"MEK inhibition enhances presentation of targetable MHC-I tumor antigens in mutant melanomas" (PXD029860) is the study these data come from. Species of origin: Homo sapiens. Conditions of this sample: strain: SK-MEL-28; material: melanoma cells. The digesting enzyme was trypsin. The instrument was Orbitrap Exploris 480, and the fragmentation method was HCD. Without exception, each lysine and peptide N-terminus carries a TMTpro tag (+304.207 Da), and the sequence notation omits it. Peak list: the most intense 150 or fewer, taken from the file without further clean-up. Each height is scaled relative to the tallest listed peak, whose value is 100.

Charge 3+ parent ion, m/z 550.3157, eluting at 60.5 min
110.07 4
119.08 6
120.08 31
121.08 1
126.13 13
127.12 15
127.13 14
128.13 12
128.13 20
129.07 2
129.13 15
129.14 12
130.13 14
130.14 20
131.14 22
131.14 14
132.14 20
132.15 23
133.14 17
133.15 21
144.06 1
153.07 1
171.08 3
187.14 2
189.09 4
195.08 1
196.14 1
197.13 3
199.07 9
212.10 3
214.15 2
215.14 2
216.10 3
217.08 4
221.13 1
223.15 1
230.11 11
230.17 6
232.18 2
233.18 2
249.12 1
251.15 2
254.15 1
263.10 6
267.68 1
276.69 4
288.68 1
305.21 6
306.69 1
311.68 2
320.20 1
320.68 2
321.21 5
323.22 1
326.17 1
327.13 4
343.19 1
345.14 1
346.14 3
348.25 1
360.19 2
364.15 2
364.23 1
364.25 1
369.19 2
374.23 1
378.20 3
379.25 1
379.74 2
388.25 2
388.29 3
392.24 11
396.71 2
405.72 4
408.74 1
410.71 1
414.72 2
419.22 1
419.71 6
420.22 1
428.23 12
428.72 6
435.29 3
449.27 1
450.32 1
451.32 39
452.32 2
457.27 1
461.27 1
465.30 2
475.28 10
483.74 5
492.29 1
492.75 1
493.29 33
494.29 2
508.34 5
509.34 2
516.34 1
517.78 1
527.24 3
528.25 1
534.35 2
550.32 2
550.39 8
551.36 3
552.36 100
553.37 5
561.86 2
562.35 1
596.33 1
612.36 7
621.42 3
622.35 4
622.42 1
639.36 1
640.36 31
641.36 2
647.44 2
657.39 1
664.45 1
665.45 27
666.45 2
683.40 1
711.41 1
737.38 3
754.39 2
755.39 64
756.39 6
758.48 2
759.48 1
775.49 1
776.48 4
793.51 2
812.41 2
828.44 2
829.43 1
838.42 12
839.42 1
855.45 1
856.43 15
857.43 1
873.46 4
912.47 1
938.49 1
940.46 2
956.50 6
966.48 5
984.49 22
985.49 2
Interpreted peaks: 451.32 y1 +K, 552.36 y2 +T, 276.69 y2²⁺, 665.45 y3 +I, 793.51 y4 +Q, 392.24 b1 +S, 493.29 b2 +T, 640.36 b3 +F, 755.39 b4 +D, 856.43 b5 +T, 984.49 b6 +Q, 534.35 y2-H2O, 267.68 y2-H2O²⁺, 647.44 y3-H2O, 775.49 y4-H2O, 776.48 y4-NH3, 388.25 y4-H2O²⁺, 475.28 b2-H2O, 622.35 b3-H2O, 737.38 b4-H2O, 838.42 b5-H2O, 966.48 b6-H2O, 364.25 a1, 465.30 a2, 612.36 a3, 828.44 a5, 956.50 a6, 550.32 precursor³⁺, 187.14 IT-CO internal, 189.09 DT-CO internal, 197.13 IT-H2O internal, 199.07 DT-H2O internal, 212.10 TQ-H2O internal, 215.14 IT internal, 217.08 DT internal, 221.13 TF-CO internal, 230.11 TQ internal, 249.12 TF internal, 263.10 FD internal, 327.13 DTQ-H2O internal, 343.19 TQI internal, 345.14 DTQ internal, 346.14 TFD-H2O internal, 364.15 TFD internal, 120.08 Imm-F, 305.21 whole tag, 126.13 reporter, 127.12 reporter, 127.13 reporter, 128.13 reporter, 128.13 reporter, 129.13 reporter, 129.14 reporter, 130.13 reporter, 130.14 reporter, 131.14 reporter, 131.14 reporter, 132.14 reporter, 132.15 reporter, 133.14 reporter, 133.15 reporter, 121.08 Imm-F+i, 452.32 y1+i, 494.29 b2+i, 553.37 y2+i, 641.36 b3+i, 666.45 y3+i, 756.39 b4+i, 829.43 a5+i, 839.42 b5-H2O+i, 857.43 b5+i, 985.49 b6+i
Proposed peptide: STFDTQITK
Certainty: 0.99
PTMs: only the fixed ones
Elemental formula: C61[13C]14H123N13[15N]4O23
Precursor mass error: -4.6 ppm
Explained intensity: 82%
Bonds covered: 8 of 8
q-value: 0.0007
Protein match: DNA-dependent protein kinase catalytic subunit (PRKDC, P78527)
Location: 1861-1869
Peptide ends: one end was not made by the enzyme